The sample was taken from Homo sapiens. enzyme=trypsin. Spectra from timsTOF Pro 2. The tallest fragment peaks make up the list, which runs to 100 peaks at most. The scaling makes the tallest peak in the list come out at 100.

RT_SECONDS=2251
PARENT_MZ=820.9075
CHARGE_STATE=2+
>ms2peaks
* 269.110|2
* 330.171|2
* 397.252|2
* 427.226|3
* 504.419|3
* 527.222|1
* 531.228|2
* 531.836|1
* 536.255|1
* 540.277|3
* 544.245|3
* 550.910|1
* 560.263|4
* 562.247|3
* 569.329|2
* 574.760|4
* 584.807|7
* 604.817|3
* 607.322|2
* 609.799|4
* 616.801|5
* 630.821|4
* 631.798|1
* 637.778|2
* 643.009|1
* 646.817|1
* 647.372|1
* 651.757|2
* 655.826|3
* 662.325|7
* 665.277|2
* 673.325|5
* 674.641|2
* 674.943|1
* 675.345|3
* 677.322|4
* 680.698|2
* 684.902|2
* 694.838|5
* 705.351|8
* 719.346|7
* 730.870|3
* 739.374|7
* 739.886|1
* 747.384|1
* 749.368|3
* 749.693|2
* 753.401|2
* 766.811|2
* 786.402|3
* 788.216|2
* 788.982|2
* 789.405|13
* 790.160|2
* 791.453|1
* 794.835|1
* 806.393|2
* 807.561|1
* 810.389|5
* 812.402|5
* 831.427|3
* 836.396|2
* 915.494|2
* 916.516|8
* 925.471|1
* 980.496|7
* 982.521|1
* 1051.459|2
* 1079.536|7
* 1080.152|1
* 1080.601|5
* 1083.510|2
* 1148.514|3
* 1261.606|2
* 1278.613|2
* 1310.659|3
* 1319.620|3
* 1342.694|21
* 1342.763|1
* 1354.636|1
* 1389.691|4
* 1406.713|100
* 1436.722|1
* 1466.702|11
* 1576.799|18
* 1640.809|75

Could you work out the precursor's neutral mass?
Multiplying (m/z − 1.00728) by 2 gives a neutral mass of 1639.800 Da.

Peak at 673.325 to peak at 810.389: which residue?
The spacing comes out at 137.064. That corresponds to histidine (H), residue mass 137.059.

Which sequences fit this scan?
1) YAPTEVGLHEM(ox)HIK | confident

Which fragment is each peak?
y(3) 397.252, LHEM(ox) internal 527.222, y(9) 2+ 540.277, b(5)-H2O 544.245, b(5) 562.247, y(10) 2+ 604.817, y(11)-NH3 2+ 646.817, y(5) 673.325, y(13)-NH3 2+ 730.870, y(13) 2+ 739.374, y(6) 810.389, precursor-NH3 2+ 812.402, b(8) 831.427, y(8) 980.496, b(10)-H2O 1079.536, y(12)-NH3 1389.691, y(12) 1406.713, precursor 1640.809